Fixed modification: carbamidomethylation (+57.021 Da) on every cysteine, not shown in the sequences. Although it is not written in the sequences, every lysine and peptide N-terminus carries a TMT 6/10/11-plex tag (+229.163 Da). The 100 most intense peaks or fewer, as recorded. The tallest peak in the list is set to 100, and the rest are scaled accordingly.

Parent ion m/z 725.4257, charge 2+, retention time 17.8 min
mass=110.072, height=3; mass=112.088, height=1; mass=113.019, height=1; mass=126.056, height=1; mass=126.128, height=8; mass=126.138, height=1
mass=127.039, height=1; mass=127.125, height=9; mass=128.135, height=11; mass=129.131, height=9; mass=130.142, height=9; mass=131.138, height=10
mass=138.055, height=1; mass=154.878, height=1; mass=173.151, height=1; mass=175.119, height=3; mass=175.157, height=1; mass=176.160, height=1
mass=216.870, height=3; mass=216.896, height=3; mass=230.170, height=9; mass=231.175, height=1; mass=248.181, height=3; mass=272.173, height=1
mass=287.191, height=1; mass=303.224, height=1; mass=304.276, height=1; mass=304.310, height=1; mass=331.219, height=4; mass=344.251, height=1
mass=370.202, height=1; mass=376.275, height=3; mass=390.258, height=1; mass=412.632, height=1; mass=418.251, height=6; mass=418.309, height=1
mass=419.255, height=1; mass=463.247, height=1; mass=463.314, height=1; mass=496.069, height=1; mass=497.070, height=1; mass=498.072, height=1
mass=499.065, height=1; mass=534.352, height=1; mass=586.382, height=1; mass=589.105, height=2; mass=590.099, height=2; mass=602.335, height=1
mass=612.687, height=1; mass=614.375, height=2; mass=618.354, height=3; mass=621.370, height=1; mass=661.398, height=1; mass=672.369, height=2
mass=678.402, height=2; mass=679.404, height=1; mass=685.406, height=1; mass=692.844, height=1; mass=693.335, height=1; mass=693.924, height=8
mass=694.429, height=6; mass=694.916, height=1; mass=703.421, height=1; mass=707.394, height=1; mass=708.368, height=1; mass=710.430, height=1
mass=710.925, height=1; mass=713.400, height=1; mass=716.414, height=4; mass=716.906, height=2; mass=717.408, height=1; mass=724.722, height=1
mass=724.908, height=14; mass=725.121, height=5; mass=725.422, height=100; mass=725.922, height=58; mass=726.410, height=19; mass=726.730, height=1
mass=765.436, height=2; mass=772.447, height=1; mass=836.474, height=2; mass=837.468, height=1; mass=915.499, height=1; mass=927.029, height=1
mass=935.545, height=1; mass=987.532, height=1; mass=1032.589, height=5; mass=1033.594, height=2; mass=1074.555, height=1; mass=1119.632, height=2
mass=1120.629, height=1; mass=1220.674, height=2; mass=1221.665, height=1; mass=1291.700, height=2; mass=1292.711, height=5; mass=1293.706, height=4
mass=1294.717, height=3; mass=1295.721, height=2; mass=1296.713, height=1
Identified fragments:
mz,ion
126.128,reporter
127.125,reporter
128.135,reporter
129.131,reporter
130.142,reporter
131.138,reporter
230.170,intact tag
231.175,intact tag isotope
303.224,a(1)
331.219,b(1)
376.275,y(1)
390.258,a(2)
418.251,b(2)
419.255,b(2) isotope
463.314,y(2)
534.352,y(3)
586.382,a(4)
614.375,b(4)
621.370,y(4)
678.402,y(5)
679.404,y(5) isotope
685.406,b(5)
716.414,precursor-H2O++
716.906,precursor-NH3++
717.408,precursor-NH3++ isotope
725.422,precursor++
725.922,precursor++ isotope
765.436,y(6)
772.447,b(6)
836.474,y(7)
935.545,y(8)
987.532,b(9)
1032.589,y(9)
1033.594,y(9) isotope
1074.555,b(10)
1119.632,y(10)
1120.629,y(10) isotope
First choice: TSPVASGSASK
Match probability: 90%
Other possibilities: nothing close
Elemental formula: C56[13C]8H110N14[15N]2O21
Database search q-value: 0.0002
Source protein: Centrosomal protein 170 (Cep170, A0A0G2K315)
Organism: Rattus norvegicus
Measured neutral mass: 1448.837 Da

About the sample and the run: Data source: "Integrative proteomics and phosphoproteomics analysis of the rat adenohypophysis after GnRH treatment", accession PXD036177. Organism: Rattus norvegicus. The sample: material: adenohypophysis; multiplexed conditions: negative control and GnRH (gonadorelin) treated. The enzyme used for digestion was trypsin. The measurements used Q Exactive HF as the mass spectrometer and HCD for fragmentation.